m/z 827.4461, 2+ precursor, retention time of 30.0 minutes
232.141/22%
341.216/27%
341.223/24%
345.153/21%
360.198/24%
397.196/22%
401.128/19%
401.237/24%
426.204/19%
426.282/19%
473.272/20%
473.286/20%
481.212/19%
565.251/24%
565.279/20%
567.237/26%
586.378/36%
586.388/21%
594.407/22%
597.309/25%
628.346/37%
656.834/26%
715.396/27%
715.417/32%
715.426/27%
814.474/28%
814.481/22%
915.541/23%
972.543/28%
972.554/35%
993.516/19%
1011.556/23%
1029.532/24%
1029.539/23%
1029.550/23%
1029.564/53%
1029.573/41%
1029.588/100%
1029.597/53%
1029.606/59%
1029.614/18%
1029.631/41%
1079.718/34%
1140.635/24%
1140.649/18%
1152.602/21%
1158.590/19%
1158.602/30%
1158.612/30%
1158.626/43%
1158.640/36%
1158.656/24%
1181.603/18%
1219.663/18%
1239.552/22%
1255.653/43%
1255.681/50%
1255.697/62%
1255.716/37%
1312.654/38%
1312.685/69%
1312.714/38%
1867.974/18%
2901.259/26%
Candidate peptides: {"LDLGPEGGTVELIQGR": "99%"}
Mods: none
Calculated mass: 1652.8733 Da
Precursor mass error: +2.6 ppm
Matched intensity: 26%
Cleavages seen: 12 of 15
Protein's organism: Homo sapiens
Precursor neutral mass: 1652.878 Da
Residues the ladder does not order: L1-L3, G15-R16
Marked peaks: y2 232.141, y3 360.198, y4 473.286, y5 586.378, y12^2+ 628.346, y13^2+ 656.834, y6 715.417, y7 814.481, y8 915.541, y9 972.543, y10-H2O 1011.556, y10 1029.573, y11 1158.612, b12 1181.603, y12 1255.653, y13 1312.685

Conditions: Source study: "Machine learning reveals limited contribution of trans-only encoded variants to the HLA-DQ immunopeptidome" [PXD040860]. Derived from Homo sapiens. Sample preparation did not include digestion with a protease. Acquired on TripleTOF 5600.